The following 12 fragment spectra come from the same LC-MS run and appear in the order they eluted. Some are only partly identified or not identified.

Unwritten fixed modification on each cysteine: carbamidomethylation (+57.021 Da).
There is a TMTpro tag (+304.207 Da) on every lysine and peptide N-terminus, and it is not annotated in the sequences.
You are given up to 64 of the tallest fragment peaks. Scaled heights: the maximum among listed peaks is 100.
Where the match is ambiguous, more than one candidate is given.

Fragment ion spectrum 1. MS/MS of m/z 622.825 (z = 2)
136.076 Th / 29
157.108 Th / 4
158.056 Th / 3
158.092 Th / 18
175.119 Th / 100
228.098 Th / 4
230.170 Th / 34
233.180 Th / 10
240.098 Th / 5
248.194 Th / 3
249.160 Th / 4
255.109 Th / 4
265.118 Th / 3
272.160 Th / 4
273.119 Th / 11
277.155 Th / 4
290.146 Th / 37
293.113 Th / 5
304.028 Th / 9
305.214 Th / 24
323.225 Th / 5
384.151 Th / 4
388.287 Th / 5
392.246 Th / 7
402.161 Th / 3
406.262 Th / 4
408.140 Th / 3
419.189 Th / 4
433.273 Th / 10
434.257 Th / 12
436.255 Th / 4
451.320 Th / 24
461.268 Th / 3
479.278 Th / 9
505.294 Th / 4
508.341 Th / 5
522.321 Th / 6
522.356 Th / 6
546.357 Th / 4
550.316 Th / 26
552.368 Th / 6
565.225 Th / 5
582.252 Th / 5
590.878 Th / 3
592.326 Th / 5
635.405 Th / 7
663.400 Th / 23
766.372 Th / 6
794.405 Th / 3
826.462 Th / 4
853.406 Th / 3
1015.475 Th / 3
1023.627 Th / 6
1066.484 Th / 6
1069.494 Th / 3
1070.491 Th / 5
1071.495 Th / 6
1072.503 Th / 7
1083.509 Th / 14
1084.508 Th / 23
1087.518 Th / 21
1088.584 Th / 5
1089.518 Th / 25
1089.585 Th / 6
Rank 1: SSALYEDR
ID confidence: 0.99
Elemental formula: C47[13C]7H86N12[15N]2O19; Bond coverage: 7 of 7; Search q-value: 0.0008; Protein's organism: Rattus norvegicus
Explained peaks:
| m/z | ion |
|---|---|
| 136.08 | Imm-Y |
| 157.11 | y1-18 |
| 158.09 | y1-17 |
| 175.12 | y1 |
| 249.16 | int LY-28 |
| 265.12 | int YE-28 |
| 272.16 | int SAL |
| 273.12 | y2-17 |
| 277.16 | int LY |
| 290.15 | y2 |
| 293.11 | int YE |
| 305.21 | whole tag |
| 392.25 | b1 |
| 402.16 | y3-17 |
| 408.14 | int YED |
| 419.19 | y3 |
| 461.27 | b2-18 |
| 479.28 | b2 |
| 522.32 | a3 |
| 550.32 | b3 |
| 565.23 | y4-17 |
| 582.25 | y4 |
| 635.41 | a4 |
| 663.40 | b4 |
| 766.37 | y6 |
| 826.46 | b5 |
| 853.41 | y7 |

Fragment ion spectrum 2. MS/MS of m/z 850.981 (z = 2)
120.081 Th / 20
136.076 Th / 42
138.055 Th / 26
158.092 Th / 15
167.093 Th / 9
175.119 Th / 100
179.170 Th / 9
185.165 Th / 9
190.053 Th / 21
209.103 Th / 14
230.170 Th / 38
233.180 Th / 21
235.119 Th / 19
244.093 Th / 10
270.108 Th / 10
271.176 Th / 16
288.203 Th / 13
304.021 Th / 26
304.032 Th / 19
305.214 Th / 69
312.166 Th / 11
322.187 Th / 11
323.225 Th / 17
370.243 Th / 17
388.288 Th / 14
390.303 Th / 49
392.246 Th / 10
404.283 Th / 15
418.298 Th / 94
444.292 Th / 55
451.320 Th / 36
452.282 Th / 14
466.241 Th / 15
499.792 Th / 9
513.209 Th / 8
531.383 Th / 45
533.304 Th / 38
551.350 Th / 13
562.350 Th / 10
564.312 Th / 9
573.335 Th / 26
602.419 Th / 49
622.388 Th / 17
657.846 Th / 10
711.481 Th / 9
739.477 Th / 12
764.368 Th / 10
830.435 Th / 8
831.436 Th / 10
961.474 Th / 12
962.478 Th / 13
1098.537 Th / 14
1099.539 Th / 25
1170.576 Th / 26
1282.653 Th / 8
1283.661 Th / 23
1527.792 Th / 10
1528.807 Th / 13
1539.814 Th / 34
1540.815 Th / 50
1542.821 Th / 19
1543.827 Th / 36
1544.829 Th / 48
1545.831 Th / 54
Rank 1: LLAHMQEEGVIR selected as M+1
ID confidence: 0.99
Elemental formula: C68[13C]7H127N19[15N]2O21S; Bond coverage: 10 of 11; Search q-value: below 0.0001; Protein's organism: Rattus norvegicus
Explained peaks:
| m/z | ion |
|---|---|
| 158.09 | y1-17 |
| 175.12 | y1 |
| 271.18 | y2-17 |
| 288.20 | y2 |
| 305.21 | whole tag |
| 322.19 | int LAH |
| 370.24 | y3-17 |
| 390.30 | a1 |
| 418.30 | b1 |
| 444.29 | y4 |
| 499.79 | b6^2 |
| 531.38 | b2 |
| 564.31 | b7^2 |
| 573.34 | y5 |
| 602.42 | b3 |
| 711.48 | a4 |
| 739.48 | b4 |
| 830.44 | y7 |
| 831.44 | y7+i |
| 961.47 | y8 |
| 962.48 | y8+i |
| 1098.54 | y9 |
| 1099.54 | y9+i |
| 1282.65 | y11 |
| 1283.66 | y11+i |

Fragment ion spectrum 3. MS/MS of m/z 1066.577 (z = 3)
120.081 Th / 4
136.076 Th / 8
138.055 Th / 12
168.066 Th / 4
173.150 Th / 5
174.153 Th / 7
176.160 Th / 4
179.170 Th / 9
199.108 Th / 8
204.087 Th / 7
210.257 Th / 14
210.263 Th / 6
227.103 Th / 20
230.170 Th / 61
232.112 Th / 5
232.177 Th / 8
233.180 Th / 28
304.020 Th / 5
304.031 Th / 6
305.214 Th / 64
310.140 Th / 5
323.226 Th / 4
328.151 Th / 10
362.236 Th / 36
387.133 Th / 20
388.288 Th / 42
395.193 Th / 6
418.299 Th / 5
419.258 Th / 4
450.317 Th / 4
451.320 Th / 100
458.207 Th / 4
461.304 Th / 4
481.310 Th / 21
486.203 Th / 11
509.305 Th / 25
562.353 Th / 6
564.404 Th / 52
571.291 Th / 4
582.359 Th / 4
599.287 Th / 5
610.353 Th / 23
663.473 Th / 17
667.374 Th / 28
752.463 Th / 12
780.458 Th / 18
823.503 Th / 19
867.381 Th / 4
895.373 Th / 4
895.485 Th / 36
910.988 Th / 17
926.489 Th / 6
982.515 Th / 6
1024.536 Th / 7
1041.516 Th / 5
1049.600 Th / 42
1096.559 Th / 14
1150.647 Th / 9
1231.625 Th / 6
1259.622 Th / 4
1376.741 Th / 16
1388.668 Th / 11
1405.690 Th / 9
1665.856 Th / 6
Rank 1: GFTGIDSNYEKPETPECVLK selected as M+1
ID confidence: 0.99
Elemental formula: C124[13C]21H229N27[15N]6O44S; Bond coverage: 17 of 19; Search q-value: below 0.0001; Protein's organism: Rattus norvegicus
Explained peaks:
| m/z | ion |
|---|---|
| 120.08 | Imm-F |
| 136.08 | Imm-Y |
| 199.11 | int TP |
| 227.10 | int PE |
| 305.21 | whole tag |
| 310.14 | int PET-18 |
| 328.15 | int PET |
| 362.24 | b1 |
| 387.13 | int PEC |
| 451.32 | y1 |
| 481.31 | a2 |
| 486.20 | int PECV |
| 509.31 | b2 |
| 562.35 | int EK |
| 564.40 | y2 |
| 582.36 | a3 |
| 599.29 | int PECVL |
| 610.35 | b3 |
| 663.47 | y3 |
| 667.37 | b4 |
| 752.46 | a5 |
| 780.46 | b5 |
| 823.50 | y4 |
| 895.49 | b6 |
| 910.99 | b11^2 |
| 982.52 | b7 |
| 1049.60 | y6 |
| 1096.56 | b8 |
| 1150.65 | y7 |
| 1231.63 | a9 |
| 1259.62 | b9 |
| 1376.74 | y9 |
| 1388.67 | b10 |

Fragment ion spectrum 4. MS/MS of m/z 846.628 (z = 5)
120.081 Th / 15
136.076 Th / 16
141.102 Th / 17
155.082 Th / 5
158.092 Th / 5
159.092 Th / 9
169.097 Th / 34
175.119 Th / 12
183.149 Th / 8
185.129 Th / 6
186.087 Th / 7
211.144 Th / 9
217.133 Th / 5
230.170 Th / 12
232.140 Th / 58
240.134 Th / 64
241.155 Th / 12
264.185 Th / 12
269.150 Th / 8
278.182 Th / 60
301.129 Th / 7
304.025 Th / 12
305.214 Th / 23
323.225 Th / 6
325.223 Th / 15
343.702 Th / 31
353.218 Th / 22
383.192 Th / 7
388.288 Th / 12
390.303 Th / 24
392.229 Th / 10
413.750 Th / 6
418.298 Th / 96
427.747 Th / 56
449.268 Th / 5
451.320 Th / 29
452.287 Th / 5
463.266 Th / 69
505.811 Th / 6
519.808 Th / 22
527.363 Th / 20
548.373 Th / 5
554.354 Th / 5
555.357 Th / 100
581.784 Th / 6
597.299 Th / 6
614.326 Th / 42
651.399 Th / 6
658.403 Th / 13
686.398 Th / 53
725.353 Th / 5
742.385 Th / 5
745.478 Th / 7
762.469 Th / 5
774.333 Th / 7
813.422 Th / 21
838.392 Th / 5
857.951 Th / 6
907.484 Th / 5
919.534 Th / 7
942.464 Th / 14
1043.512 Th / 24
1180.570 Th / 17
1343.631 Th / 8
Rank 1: IHMPAALVANLCDDKYNWYYHTEAQPGLDGR selected as M+2
ID confidence: 0.98
Elemental formula: C177[13C]14H286N46[15N]4O54S2; Bond coverage: 16 of 30; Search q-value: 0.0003; Protein's organism: Rattus norvegicus
Explained peaks:
| m/z | ion |
|---|---|
| 136.08 | Imm-Y |
| 141.10 | int PA-28 |
| 155.08 | int PG |
| 158.09 | y1-17 |
| 159.09 | Imm-W |
| 169.10 | int PA |
| 175.12 | y1 |
| 185.13 | int AL |
| 186.09 | int AN |
| 232.14 | y2 |
| 240.13 | int PAA |
| 278.18 | b2^2 |
| 301.13 | int NW |
| 305.21 | whole tag |
| 343.70 | b3^2 |
| 353.22 | int PAAL |
| 383.19 | int PGLD |
| 390.30 | a1 |
| 392.23 | b4^2 |
| 418.30 | b1 |
| 427.75 | b5^2 |
| 452.29 | int PAALV |
| 463.27 | b6^2 |
| 519.81 | b7^2 |
| 527.36 | a2 |
| 555.36 | b2 |
| 581.78 | y11-18^2 |
| 597.30 | y6-17 |
| 614.33 | y6 |
| 658.40 | a3 |
| 686.40 | b3 |
| 725.35 | y7-17 |
| 742.39 | y7 |
| 813.42 | y8 |
| 942.46 | y9 |
| 1043.51 | y10 |
| 1180.57 | y11 |
| 1343.63 | y12 |

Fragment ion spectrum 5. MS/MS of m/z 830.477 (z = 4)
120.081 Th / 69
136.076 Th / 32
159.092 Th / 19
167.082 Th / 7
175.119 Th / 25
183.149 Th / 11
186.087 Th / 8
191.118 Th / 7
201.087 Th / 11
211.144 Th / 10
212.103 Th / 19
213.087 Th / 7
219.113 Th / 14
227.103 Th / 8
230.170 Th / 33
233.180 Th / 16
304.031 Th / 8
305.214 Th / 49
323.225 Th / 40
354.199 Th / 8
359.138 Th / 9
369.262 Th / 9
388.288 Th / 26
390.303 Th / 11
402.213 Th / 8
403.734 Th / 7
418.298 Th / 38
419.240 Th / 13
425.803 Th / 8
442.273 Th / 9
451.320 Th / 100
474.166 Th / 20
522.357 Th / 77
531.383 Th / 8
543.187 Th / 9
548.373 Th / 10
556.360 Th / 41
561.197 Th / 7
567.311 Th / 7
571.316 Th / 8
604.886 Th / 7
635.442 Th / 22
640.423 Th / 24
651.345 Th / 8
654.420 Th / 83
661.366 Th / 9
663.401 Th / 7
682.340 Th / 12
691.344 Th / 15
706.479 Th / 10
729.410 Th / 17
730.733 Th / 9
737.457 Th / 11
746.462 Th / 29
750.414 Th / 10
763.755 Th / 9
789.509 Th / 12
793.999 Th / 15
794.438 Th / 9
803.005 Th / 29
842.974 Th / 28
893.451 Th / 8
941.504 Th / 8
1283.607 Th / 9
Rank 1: IFNKPVPSLPNM[Oxidation]DSVFAEAIAK selected as M+2
ID confidence: 0.90
Elemental formula: C134[13C]21H249N29[15N]6O41S; Bond coverage: 10 of 21; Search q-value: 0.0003; Protein's organism: Rattus norvegicus
Explained peaks:
| m/z | ion |
|---|---|
| 120.08 | Imm-F |
| 183.15 | int LP-28 |
| 191.12 | int FA-28 |
| 201.09 | int AE |
| 211.14 | int LP |
| 212.10 | int PN |
| 219.11 | int FA |
| 305.21 | whole tag |
| 359.14 | int PNM[Oxidation] |
| 390.30 | a1 |
| 418.30 | b1 |
| 451.32 | y1 |
| 474.17 | int PNM[Oxidation]D |
| 522.36 | y2 |
| 556.36 | b4^2 |
| 561.20 | int PNM[Oxidation]DS |
| 604.89 | b5^2 |
| 635.44 | y3 |
| 654.42 | b6^2 |
| 706.48 | y4 |
| 737.46 | b8-18^2 |
| 746.46 | b8^2 |
| 794.00 | b9-18^2 |
| 803.01 | b9^2 |

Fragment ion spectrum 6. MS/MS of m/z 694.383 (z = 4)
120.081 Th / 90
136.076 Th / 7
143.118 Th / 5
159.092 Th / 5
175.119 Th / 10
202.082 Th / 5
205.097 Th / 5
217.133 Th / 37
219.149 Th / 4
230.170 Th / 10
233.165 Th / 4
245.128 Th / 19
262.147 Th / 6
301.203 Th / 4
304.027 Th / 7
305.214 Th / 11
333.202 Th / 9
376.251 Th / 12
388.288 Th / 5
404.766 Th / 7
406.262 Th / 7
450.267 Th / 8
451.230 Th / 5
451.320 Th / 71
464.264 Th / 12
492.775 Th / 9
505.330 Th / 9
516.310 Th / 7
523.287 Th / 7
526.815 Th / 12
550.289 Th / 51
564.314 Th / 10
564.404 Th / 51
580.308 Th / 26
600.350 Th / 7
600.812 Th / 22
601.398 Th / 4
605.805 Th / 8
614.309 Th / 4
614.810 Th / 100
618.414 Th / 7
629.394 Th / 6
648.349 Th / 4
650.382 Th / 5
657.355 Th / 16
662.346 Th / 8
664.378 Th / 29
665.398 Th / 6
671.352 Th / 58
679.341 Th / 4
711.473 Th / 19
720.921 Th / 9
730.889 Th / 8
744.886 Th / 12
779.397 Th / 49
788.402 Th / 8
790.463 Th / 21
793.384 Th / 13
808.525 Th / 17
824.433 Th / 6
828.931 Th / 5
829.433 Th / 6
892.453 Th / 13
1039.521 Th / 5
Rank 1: TVIGDHGDELFSVFGSPFLK selected as M+1
ID confidence: 0.50
Other contenders: TVIGDHGDEIFSVFGSPFLK selected as M+1, probability 0.50
Explained peaks under the best match:
| m/z | ion |
|---|---|
| 120.08 | Imm-F |
| 205.10 | int FG |
| 217.13 | int PF-28 |
| 245.13 | int PF |
| 305.21 | whole tag |
| 404.77 | y4^2 |
| 406.26 | b1 |
| 451.32 | y1 |
| 464.26 | b6^2 |
| 492.78 | b7^2 |
| 505.33 | b2 |
| 550.29 | b8^2 |
| 564.40 | y2 |
| 605.81 | b9-18^2 |
| 614.81 | b9^2 |
| 618.41 | b3 |
| 662.35 | b10-18^2 |
| 671.35 | b10^2 |
| 711.47 | y3 |
| 744.89 | b11^2 |
| 779.40 | b12-18^2 |
| 788.40 | b12^2 |
| 790.46 | b5 |
| 808.53 | y4 |
| 828.93 | b13-18^2 |
| 829.43 | b13-18^2+i |

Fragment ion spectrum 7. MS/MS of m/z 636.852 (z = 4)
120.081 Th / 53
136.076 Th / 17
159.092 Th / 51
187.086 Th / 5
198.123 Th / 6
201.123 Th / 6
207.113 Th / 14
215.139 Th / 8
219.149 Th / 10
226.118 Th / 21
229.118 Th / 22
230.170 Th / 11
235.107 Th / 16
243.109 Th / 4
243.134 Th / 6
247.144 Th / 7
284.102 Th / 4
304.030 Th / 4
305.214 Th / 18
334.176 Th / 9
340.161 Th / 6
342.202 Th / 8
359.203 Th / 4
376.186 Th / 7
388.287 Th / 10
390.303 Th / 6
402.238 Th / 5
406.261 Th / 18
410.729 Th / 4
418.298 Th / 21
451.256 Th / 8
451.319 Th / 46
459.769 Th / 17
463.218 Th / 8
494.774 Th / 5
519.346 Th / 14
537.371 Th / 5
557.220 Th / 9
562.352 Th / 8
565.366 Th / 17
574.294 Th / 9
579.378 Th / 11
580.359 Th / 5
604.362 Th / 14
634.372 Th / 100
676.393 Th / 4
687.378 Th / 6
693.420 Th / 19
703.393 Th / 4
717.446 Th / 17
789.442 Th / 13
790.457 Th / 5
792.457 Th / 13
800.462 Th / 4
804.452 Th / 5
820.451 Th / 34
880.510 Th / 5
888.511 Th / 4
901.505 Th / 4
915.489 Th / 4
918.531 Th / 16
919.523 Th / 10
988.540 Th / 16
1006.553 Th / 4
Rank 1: TIDWVSFVEIMPQNQK selected as M+1
ID confidence: 0.99
Elemental formula: C104[13C]14H185N23[15N]4O32S; Bond coverage: 10 of 15; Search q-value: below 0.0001
Explained peaks:
| m/z | ion |
|---|---|
| 120.08 | Imm-F |
| 159.09 | Imm-W |
| 198.12 | int PQ-28 |
| 201.12 | int ID-28 |
| 207.11 | int SF-28 |
| 215.14 | int EI-28 |
| 219.15 | int FV-28 |
| 226.12 | int PQ |
| 229.12 | int ID |
| 235.11 | int SF |
| 243.11 | int QN |
| 243.13 | int EI |
| 247.14 | int FV |
| 305.21 | whole tag |
| 334.18 | int VSF |
| 340.16 | int PQN |
| 342.20 | int VEI |
| 376.19 | int FVE |
| 406.26 | b1 |
| 451.26 | y5-17^2 |
| 451.32 | y1 |
| 459.77 | y5^2 |
| 463.22 | int SFVE |
| 519.35 | b2 |
| 562.35 | y2-17 |
| 579.38 | y2 |
| 634.37 | b3 |
| 676.39 | y3-17 |
| 687.38 | y9-17^2 |
| 693.42 | y3 |
| 792.46 | a4 |
| 804.45 | y4-17 |
| 820.45 | b4 |
| 901.51 | b5-18 |
| 918.53 | y5 |
| 919.52 | b5 |
| 988.54 | b6-18 |
| 1006.55 | b6 |

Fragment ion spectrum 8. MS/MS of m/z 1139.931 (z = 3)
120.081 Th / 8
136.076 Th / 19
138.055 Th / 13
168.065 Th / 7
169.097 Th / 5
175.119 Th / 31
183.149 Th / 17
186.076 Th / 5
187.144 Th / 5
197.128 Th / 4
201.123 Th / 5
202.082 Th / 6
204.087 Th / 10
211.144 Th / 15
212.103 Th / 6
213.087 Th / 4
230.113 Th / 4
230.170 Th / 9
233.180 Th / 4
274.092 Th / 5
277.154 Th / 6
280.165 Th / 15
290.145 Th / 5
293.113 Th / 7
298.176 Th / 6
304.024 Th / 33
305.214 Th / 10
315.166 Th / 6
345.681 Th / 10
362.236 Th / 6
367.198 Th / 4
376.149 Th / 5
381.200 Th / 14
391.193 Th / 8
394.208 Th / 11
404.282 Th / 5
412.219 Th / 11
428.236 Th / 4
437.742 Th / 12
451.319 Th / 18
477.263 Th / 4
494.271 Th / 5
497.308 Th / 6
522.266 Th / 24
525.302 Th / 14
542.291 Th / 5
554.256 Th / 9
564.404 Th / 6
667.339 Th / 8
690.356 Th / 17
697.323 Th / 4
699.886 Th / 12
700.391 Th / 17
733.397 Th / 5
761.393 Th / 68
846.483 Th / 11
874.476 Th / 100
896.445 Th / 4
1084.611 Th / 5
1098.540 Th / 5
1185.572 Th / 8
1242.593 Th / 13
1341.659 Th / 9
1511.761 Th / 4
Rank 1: GCPAALPLSNLYETLGIVGSTTTQLYTDR selected as M+2
ID confidence: 0.98
Elemental formula: C144[13C]7H244N36[15N]2O49S; Bond coverage: 17 of 28; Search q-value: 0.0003; Protein's organism: Rattus norvegicus
Explained peaks:
| m/z | ion |
|---|---|
| 136.08 | Imm-Y |
| 169.10 | int PA |
| 175.12 | y1 |
| 183.15 | int LP-28 |
| 201.12 | int LS |
| 202.08 | int SN |
| 211.14 | int LP |
| 212.10 | int TQ-18 |
| 230.11 | int TQ |
| 277.15 | int LY |
| 280.17 | int PLS-18 |
| 290.15 | y2 |
| 293.11 | int YE |
| 298.18 | int PLS |
| 305.21 | whole tag |
| 315.17 | int LSN |
| 362.24 | b1 |
| 391.19 | y3 |
| 412.22 | int PLSN |
| 494.27 | a2 |
| 522.27 | b2 |
| 525.30 | int PLSNL |
| 554.26 | y4 |
| 667.34 | y5 |
| 690.36 | b4 |
| 733.40 | a5 |
| 761.39 | b5 |
| 846.48 | a6 |
| 874.48 | b6 |
| 896.45 | y7 |
| 1084.61 | b8 |
| 1098.54 | y9 |
| 1185.57 | y10 |
| 1242.59 | y11 |
| 1341.66 | y12 |
| 1511.76 | y14 |

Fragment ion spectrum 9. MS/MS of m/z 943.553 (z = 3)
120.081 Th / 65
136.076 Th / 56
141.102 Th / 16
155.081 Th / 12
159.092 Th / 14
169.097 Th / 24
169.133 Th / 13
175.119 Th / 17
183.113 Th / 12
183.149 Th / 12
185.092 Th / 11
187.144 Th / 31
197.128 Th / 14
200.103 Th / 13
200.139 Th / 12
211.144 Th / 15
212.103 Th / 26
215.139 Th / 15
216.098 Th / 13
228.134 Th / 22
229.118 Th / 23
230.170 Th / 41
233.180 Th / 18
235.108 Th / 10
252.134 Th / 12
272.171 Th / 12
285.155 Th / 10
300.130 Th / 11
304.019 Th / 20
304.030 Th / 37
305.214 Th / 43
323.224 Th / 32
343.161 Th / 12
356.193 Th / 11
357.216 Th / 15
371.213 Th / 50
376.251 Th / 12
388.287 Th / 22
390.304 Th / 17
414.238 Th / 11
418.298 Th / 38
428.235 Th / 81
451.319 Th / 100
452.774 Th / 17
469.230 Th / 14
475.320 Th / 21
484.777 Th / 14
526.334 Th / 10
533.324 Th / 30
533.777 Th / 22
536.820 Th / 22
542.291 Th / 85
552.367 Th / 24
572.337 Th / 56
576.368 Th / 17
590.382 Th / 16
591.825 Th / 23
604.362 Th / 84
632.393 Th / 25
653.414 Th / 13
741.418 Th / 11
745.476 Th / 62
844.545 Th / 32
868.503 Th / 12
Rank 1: LDVLVNNAYAGVQAILNTTTK selected as M+2
ID confidence: 0.85
Elemental formula: C114[13C]14H214N28[15N]4O38; Bond coverage: 9 of 20; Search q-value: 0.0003; Protein's organism: Rattus norvegicus
Explained peaks:
| m/z | ion |
|---|---|
| 136.08 | Imm-Y |
| 228.13 | int AGV |
| 285.16 | int GVQ |
| 300.13 | int NNA |
| 305.21 | whole tag |
| 356.19 | int AGVQ |
| 390.30 | a1 |
| 418.30 | b1 |
| 451.32 | y1 |
| 533.32 | b2 |
| 552.37 | y2 |
| 632.39 | b3 |
| 653.41 | y3 |
| 745.48 | b4 |
| 844.55 | b5 |
| 868.50 | y5 |

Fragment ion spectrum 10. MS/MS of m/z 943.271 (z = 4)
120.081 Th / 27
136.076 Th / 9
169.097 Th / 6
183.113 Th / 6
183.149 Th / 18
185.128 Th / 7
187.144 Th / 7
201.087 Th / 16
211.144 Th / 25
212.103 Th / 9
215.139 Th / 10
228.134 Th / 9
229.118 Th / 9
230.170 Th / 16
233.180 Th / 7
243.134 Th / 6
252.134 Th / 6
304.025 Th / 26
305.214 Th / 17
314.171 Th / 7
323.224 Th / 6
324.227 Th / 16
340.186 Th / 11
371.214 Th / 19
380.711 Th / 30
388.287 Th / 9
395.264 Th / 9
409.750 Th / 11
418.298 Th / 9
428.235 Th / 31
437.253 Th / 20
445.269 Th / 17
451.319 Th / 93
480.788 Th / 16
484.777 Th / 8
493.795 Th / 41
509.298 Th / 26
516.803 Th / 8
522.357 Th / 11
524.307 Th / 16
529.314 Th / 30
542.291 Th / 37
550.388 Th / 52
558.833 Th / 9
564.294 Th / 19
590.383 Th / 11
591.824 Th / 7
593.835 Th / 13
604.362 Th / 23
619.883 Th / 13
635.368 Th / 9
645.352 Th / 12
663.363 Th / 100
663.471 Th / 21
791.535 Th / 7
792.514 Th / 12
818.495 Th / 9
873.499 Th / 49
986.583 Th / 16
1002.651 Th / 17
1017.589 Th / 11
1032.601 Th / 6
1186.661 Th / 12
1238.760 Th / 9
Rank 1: DGSVPLLAEIFAGGCAGGSQVIFTNPLEIVK selected as M+2
ID confidence: 0.90
Elemental formula: C158[13C]14H277N37[15N]4O50S; Bond coverage: 10 of 30; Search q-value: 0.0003; Protein's organism: Rattus norvegicus
Explained peaks:
| m/z | ion |
|---|---|
| 120.08 | Imm-F |
| 305.21 | whole tag |
| 314.17 | int LAE |
| 324.23 | int PLL |
| 340.19 | int PLE |
| 395.26 | int PLLA |
| 451.32 | y1 |
| 524.31 | int PLLAE |
| 550.39 | y2 |
| 564.29 | b3 |
| 635.37 | a4 |
| 645.35 | b4-18 |
| 663.36 | b4 |
| 663.47 | y3 |
| 792.51 | y4 |
| 873.50 | b6 |
| 986.58 | b7 |
| 1002.65 | y6 |
| 1186.66 | b9 |

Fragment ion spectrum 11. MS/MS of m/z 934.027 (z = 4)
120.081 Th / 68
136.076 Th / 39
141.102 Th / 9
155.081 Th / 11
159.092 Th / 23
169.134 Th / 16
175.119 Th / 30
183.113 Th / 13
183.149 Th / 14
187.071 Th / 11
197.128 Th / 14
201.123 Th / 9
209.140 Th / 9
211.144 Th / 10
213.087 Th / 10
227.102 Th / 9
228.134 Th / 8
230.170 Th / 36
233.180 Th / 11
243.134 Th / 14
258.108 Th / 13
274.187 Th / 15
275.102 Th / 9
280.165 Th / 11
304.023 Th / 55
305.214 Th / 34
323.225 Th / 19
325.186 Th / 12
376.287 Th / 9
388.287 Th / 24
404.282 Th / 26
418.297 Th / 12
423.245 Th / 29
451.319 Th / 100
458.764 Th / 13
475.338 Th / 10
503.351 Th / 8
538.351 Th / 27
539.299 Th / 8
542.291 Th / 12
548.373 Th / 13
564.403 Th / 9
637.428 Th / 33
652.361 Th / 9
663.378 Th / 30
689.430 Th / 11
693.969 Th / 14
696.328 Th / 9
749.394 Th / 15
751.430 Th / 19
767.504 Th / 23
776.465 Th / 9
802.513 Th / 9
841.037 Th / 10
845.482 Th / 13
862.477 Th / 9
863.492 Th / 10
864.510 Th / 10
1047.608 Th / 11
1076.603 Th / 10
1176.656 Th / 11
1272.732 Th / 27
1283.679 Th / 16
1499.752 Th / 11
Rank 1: VLKPGGLLFFWEHVSEPQGSQALLWQR selected as M+2
ID confidence: 0.90
Elemental formula: C164[13C]14H270N40[15N]4O43; Bond coverage: 9 of 26; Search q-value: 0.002; Protein's organism: Rattus norvegicus
Explained peaks:
| m/z | ion |
|---|---|
| 120.08 | Imm-F |
| 159.09 | Imm-W |
| 175.12 | y1 |
| 228.13 | int GGL |
| 305.21 | whole tag |
| 325.19 | int PGGL |
| 376.29 | a1 |
| 404.28 | b1 |
| 475.34 | b3^2 |
| 637.43 | b7^2 |
| 693.97 | b8^2 |
| 767.50 | b9^2 |
| 841.04 | b10^2 |
| 1283.68 | y11 |
| 1499.75 | y13 |

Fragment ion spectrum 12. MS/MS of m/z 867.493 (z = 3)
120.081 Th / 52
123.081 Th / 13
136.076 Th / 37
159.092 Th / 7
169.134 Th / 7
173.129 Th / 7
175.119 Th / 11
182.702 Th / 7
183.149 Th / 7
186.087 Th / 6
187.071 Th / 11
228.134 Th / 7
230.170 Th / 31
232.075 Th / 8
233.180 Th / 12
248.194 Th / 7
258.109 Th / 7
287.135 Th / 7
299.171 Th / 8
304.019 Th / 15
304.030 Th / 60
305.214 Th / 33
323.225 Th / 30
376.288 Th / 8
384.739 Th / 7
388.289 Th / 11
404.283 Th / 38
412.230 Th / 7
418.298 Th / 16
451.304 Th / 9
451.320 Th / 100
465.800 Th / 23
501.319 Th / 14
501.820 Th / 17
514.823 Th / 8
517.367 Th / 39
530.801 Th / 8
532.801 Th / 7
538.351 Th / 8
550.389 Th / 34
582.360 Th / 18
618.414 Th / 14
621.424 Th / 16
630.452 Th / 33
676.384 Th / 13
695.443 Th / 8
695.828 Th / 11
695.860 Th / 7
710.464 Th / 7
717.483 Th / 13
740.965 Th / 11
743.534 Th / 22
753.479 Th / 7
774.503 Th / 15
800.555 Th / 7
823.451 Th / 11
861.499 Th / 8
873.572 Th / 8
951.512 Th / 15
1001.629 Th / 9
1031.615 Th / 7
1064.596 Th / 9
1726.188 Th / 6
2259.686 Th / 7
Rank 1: EELFQLFGYGEVVFVSK selected as M+1
ID confidence: 0.70
Explained peaks:
| m/z | ion |
|---|---|
| 120.08 | Imm-F |
| 136.08 | Imm-Y |
| 305.21 | whole tag |
| 451.32 | y1 |
| 538.35 | y2 |
| 676.38 | b3 |
| 823.45 | b4 |
| 951.51 | b5 |
| 1064.60 | b6 |

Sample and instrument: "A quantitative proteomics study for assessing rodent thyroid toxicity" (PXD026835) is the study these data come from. The sample was obtained from Rattus norvegicus. Experimental condition: strain: Wistar (RjHan:WI), male; material: liver; fraction: 2. Cleavage enzyme: trypsin. These are HCD spectra acquired on Q Exactive HF.